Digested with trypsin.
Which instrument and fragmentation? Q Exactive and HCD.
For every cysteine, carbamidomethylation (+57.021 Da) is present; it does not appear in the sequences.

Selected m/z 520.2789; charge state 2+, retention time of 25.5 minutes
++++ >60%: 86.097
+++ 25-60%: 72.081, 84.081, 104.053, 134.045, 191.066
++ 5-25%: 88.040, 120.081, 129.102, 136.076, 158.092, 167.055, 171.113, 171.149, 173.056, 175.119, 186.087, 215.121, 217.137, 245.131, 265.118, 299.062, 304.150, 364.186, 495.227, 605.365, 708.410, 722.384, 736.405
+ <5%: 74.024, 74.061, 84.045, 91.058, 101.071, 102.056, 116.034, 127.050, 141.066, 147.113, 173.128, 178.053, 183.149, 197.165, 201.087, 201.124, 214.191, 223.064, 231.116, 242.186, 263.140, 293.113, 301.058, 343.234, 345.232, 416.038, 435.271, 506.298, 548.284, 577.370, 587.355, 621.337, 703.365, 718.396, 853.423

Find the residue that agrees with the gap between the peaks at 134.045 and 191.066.
The two peaks differ by 57.021; this matches glycine (G), residue mass 57.021.

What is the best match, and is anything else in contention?
KITYVMIGD
ID confidence: very high, 99%

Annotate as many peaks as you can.
134.045 -> y1, 191.066 -> y2, 304.150 -> y3, 242.186 -> b2, 343.234 -> b3, 506.298 -> b4, 605.365 -> b5, 736.405 -> b6, 116.034 -> y1-H2O, 173.056 -> y2-H2O, 587.355 -> b5-H2O, 718.396 -> b6-H2O, 214.191 -> a2, 577.370 -> a5, 708.410 -> a6, 171.113 -> internal IG, 217.137 -> internal MI-CO, 231.116 -> internal VM, 245.131 -> internal MI, 263.140 -> internal YV, 265.118 -> internal TY, 364.186 -> internal TYV, 495.227 -> internal TYVM, 72.081 -> immonium V, 74.061 -> immonium T, 84.081 -> immonium K-NH3, 86.097 -> immonium L/I, 88.040 -> immonium D, 104.053 -> immonium M, 136.076 -> immonium Y

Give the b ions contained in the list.
b2, b3, b4, b5 and b6.

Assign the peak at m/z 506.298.
m/z 506.298 is labelled b4, which refers to the first 4 residues (KITY), charge 1+.